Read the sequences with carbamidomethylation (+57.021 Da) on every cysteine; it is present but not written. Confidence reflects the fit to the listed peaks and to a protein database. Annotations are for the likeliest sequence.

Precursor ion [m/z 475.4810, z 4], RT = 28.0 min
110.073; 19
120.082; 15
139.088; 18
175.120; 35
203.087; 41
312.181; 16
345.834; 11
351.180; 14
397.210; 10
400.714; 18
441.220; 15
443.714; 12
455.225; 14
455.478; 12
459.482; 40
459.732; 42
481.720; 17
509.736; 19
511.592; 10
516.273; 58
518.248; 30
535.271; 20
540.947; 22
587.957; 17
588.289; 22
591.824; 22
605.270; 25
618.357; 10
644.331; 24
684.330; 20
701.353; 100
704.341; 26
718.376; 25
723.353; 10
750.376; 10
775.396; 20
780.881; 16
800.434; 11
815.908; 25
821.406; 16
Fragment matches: 175.120 y1 +R, 312.181 y2 +H, 516.273 y4 +GF, 644.331 y5 +Q, 701.353 y6 +G, 351.180 y6++, 400.714 y7++ +V, 718.376 y13++, 775.396 y14++ +N, 540.947 y15+++ +A, 481.720 b9++, 684.330 y6-NH3, 518.248 y9-NH3++, 459.482 precursor-CH4SO++++, 203.087 internal MA, 110.073 imm H, 120.082 imm F, 459.732 precursor-CH4SO++++ iso1
Putative peptide: M[+15.9949]MANGGIRDHVGQGFHR
Assignment confidence: more likely than not
Competing matches: MM[+15.9949]ANGGIRDHVGQGFHR [less likely]
Source protein: Spermatogenesis-associated protein 20 (SPATA20, Q8TB22)
Protein positions: 303-319
Species: Homo sapiens

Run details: Sample: Homo sapiens. The peptides come from proteins digested with trypsin. Fragmentation was carried out by HCD.